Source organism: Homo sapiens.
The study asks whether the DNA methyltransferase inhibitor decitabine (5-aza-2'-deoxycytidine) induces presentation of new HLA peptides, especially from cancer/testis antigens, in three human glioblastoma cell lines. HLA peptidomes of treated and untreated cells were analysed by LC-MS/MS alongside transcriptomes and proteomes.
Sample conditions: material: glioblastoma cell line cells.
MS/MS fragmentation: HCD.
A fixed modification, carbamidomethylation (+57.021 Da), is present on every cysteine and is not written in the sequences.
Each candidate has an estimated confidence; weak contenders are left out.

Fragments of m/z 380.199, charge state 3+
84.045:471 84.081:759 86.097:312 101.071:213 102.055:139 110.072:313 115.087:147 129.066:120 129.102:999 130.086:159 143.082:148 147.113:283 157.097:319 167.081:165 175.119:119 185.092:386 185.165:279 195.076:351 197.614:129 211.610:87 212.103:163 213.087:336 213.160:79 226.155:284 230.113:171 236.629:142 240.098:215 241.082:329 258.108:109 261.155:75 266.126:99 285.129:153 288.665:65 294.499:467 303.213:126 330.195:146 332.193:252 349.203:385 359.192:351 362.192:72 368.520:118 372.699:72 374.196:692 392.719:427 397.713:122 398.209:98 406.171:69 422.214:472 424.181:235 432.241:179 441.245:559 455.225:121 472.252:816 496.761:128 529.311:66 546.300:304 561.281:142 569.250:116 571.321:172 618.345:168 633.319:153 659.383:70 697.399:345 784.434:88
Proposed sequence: QEPSPKPNNK - 0.99
Mods: none
Formula: C48H79N15O17
Bonds covered: 6 of 9
Source protein: Cleavage and polyadenylation specificity factor subunit 7 (CPSF7, Q8N684)
Annotation:
m/z 129.102: y1-H2O
m/z 472.252: y4
m/z 84.081: immonium K-NH3
m/z 374.196: p-H2O³⁺
m/z 441.245: y8²⁺
m/z 84.045: immonium E-H2O
m/z 294.499: y8³⁺
m/z 392.719: y7²⁺
m/z 349.203: y6²⁺
m/z 697.399: y6
m/z 241.082: b2-NH3
m/z 147.113: y1
m/z 424.181: b4-H2O
m/z 240.098: b2-H2O
m/z 101.071: a1
m/z 432.241: y8-H2O²⁺
m/z 230.113: a2
m/z 130.086: y1-NH3
m/z 236.629: y4²⁺
m/z 102.055: immonium E
m/z 496.761: y9-H2O²⁺
m/z 455.225: y4-NH3
m/z 258.108: b2
m/z 784.434: y7
m/z 261.155: y2